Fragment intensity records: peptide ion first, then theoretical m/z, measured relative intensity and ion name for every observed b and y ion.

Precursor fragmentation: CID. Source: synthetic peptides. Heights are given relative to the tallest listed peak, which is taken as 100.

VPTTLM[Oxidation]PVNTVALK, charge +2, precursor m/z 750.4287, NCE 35
260.197, int 3 y2
298.176, int 4 b3
331.234, int 7 y3
372.734, int 1 y7++
399.224, int 3 b4
430.302, int 1 y4
494.778, int 10 y9++
512.308, int 11 b5
531.350, int 3 y5
551.320, int 3 y10++
601.844, int 1 y11++
645.393, int 7 y6
652.368, int 4 y12++
659.343, int 27 b6
700.895, int 54 y13++
744.461, int 1 y7
756.396, int 1 b7
841.514, int 100 y8
855.464, int 4 b8
969.507, int 3 b9
988.550, int 53 y9
1070.555, int 3 b10
1101.634, int 15 y10
1169.623, int 4 b11
1202.681, int 11 y11
1240.661, int 7 b12
1303.729, int 11 y12
1353.745, int 4 b13
1400.782, int 1 y13

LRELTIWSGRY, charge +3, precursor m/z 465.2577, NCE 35
182.081, int 5 y1
198.106, int 1 y3++
200.121, int 1 b3++
241.622, int 4 y4++
270.192, int 2 b2
307.187, int 3 b5++
334.661, int 100 y5++
338.182, int 1 y2
363.729, int 28 b6++
391.203, int 13 y6++
395.204, int 38 y3
399.235, int 2 b3
441.727, int 4 y7++
456.769, int 38 b7++
482.236, int 64 y4
498.269, int 1 y8++
500.285, int 48 b8++
512.319, int 3 b4
562.790, int 1 y9++
606.846, int 18 b10++
613.367, int 23 b5
640.841, int 1 y10++
668.315, int 59 y5
726.451, int 62 b6
781.399, int 2 y6
882.447, int 1 y7
912.530, int 2 b7
1124.573, int 1 y9

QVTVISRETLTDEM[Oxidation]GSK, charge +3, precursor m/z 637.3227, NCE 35
228.134, int 2 b2
234.145, int 1 y2
284.126, int 1 y5++
291.166, int 1 y3
329.182, int 1 b3
341.639, int 1 y6++
392.163, int 6 y7++
428.250, int 1 b4
438.202, int 4 y4
448.705, int 5 y8++
457.259, int 2 b8++
499.229, int 10 y9++
507.783, int 3 b9++
541.334, int 3 b5
563.750, int 2 y10++
564.325, int 5 b10++
567.244, int 10 y5
614.848, int 3 b11++
628.366, int 28 b6
672.362, int 2 b12++
682.271, int 12 y6
685.317, int 44 y12++
736.883, int 2 b13++
741.859, int 65 y13++
783.319, int 29 y7
784.468, int 11 b7
791.393, int 16 y14++
810.401, int 10 b14++
841.917, int 100 y15++
882.428, int 5 b16++
891.451, int 24 y16++
896.403, int 9 y8
913.510, int 1 b8
997.451, int 7 y9
1014.558, int 1 b9
1126.493, int 1 y10
1127.642, int 2 b10

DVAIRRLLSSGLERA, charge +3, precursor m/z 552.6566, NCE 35
188.103, int 2 y3++
215.103, int 9 b2
246.156, int 14 y2
273.156, int 1 y5++
278.166, int 1 b5++
286.140, int 6 b3
356.217, int 12 b6++
360.188, int 4 y7++
375.199, int 6 y3
399.224, int 3 b4
412.759, int 7 b7++
469.301, int 9 b8++
473.272, int 10 y9++
488.283, int 17 y4
545.304, int 16 y5
555.325, int 1 b5
556.333, int 2 b10++
584.844, int 13 b11++
629.373, int 4 y11++
632.336, int 25 y6
641.385, int 41 b12++
685.915, int 5 y12++
705.907, int 100 b13++
711.426, int 4 b6
719.368, int 39 y7
721.434, int 7 y13++
824.510, int 1 b7
832.452, int 12 y8
937.594, int 1 b8
945.536, int 11 y9
1024.626, int 1 b9
1168.680, int 1 b11

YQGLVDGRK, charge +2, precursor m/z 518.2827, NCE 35
147.113, int 1 y1
292.129, int 30 b2
303.214, int 1 y2
344.211, int 1 y6++
349.151, int 13 b3
360.235, int 26 y3
372.722, int 7 y7++
436.751, int 8 y8++
445.230, int 3 b8++
462.235, int 8 b4
475.262, int 18 y4
561.303, int 2 b5
574.331, int 33 y5
676.330, int 10 b6
687.415, int 7 y6
744.436, int 100 y7
872.495, int 1 y8
889.453, int 3 b8

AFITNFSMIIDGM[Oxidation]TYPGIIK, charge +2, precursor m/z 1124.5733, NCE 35
332.197, int 1 b3
430.302, int 3 y4
433.245, int 1 b4
527.355, int 79 y5
547.287, int 2 b5
555.779, int 1 y10++
690.419, int 15 y6
694.356, int 12 b6
734.383, int 2 y13++
781.388, int 4 b7
791.466, int 10 y7
851.433, int 3 y15++
908.455, int 20 y16++
912.428, int 16 b8
938.502, int 5 y8
958.978, int 20 y17++
995.523, int 46 y9
1015.521, int 10 y18++
1025.512, int 33 b9
1110.550, int 69 y10
1138.597, int 8 b10
1223.634, int 100 y11
1253.623, int 22 b11
1310.645, int 1 b12
1336.718, int 61 y12
1457.680, int 6 b13
1467.759, int 29 y13
1554.791, int 46 y14
1558.728, int 12 b14
1701.859, int 18 y15
1721.791, int 48 b15
1815.902, int 4 y16
1916.950, int 3 y17
1988.950, int 12 b18